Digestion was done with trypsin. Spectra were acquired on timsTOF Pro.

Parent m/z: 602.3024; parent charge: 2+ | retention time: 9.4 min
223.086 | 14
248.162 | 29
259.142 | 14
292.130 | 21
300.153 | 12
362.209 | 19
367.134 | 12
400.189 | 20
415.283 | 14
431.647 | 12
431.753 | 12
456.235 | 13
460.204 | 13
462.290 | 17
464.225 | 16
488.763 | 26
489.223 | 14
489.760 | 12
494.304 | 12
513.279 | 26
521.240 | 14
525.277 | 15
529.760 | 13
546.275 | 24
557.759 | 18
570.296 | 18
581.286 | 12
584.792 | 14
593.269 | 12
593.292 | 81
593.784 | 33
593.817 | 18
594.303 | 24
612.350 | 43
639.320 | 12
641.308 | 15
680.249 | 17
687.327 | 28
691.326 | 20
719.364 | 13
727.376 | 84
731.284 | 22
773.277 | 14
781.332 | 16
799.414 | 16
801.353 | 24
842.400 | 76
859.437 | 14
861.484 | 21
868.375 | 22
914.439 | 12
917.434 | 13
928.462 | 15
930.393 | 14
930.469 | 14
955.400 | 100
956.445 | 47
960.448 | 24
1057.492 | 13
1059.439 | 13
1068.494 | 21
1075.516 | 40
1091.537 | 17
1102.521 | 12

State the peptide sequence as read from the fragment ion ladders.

The precursor appears at m/z 602.3024 with charge 2+; its neutral mass is 1202.590 Da.

y ladder (C-terminus first), start = water + proton (19.018):
y2 248.162: +229.144 = a gap (could be K + T, in either order)
y3 362.209: +114.047 = N
y 691.326: +329.117 = a stretch of undetermined residues
From the last y ion to the intact peptide (MH+): 512.27 = a stretch of undetermined residues

The b ions, taken from the N-terminus, build up from a proton (1.007):
b 400.189: +399.182 = a stretch of undetermined residues
b 513.279: +113.090 = L/I
b 612.350: +99.071 = V
b 727.376: +115.026 = D
b 842.400: +115.024 = D
b 956.445: +114.045 = N
b 1057.492: +101.047 = T
(MH+ - H2O) less the final b ion: 128.09 = K

That gives {399.182}LVDDNTK; these steps do not settle the rest. L is written for L/I.

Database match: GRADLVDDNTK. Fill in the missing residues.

GRAD weighs 399.187, for the gap of 399.182.
Peptide mass: 1202.589 Da (calculated).

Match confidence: 0.99
Peak labels: b7+ 727.376 | precursor-H2O++ 593.292 | b8+ 842.400 | b9+ 956.445 | b6+ 612.350 | precursor-NH3++ 593.784 | y2+ 248.162 | b5+ 513.279 | b4+ 400.189 | y6+ 691.326 | y3+ 362.209 | b10+ 1057.492 | y4-NH3+ 460.204 | int(ADL) 300.153